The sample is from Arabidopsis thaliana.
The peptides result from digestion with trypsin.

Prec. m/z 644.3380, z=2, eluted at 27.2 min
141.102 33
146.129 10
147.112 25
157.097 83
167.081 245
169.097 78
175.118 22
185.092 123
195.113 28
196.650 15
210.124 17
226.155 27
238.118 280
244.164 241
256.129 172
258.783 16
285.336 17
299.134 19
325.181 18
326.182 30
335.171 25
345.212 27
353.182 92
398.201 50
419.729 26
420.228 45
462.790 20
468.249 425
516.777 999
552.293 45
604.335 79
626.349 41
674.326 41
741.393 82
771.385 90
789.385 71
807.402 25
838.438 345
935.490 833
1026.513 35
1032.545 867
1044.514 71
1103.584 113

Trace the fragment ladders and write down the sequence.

The precursor has m/z 644.3380 and charge 2+, which gives a neutral mass of 1286.661 Da.

y ladder from the C-terminus, baseline water + proton = 19.018:
y1 147.112: +128.094 = K
y2 244.164: +97.052 = P
y3 345.212: +101.048 = T
y? 604.335: +259.123 = a gap, perhaps C + R, or K + M
y? 741.393: +137.058 = H
y? 838.438: +97.045 = P
y? 935.490: +97.052 = P
y? 1032.545: +97.055 = P
y? 1103.584: +71.039 = A
From: last y ion; to: whole peptide (MH+); difference: 184.08 = a gap, perhaps P + S

b ions, from the N-terminus, starting at a proton (1.007):
b2 185.092: +184.085 = a gap, perhaps P + S
b3 256.129: +71.037 = A
b4 353.182: +97.053 = P
b? 771.385: +418.203 = unidentified residues
b? 1044.514: +273.129 = a gap, perhaps S + W
The last b ion falls 225.14 short of MH+ minus water, which corresponds to a gap, perhaps K + P

Given the precursor mass, the b ion at 771.385 and the y ion at 604.335 break bonds that are 87.04 apart: S
Given the precursor mass, the b ion at 771.385 and the y ion at 345.212 break bonds that are 172.08 apart: a gap, perhaps A + T

Combined: <gap 184.085>APPPHS<gap 172.08>TPK. These steps give only the mass of each gap.

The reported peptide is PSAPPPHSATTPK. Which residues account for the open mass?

PS weighs 184.085, for the gap of 184.085.
AT weighs 172.085, for the gap of 172.08.
Whole peptide: calculated 1286.662 Da, measured 1286.661.

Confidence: 99%
Fragment ions: y1 = 147.112, y2 = 244.164, y3 = 345.212, y6 = 604.335, y7 = 741.393, y8 = 838.438, y8²⁺ = 419.729, y9 = 935.490, y9²⁺ = 468.249, y10 = 1032.545, y10²⁺ = 516.777, y11 = 1103.584, y11²⁺ = 552.293, b2 = 185.092, b3 = 256.129, b4 = 353.182, b8 = 771.385, b11 = 1044.514, y2-H2O = 226.155, b2-H2O = 167.081, b3-H2O = 238.118, b4-H2O = 335.171, b11-H2O = 1026.513, a2 = 157.097, internal AP-CO = 141.102, internal AP = 169.097, internal PP = 195.113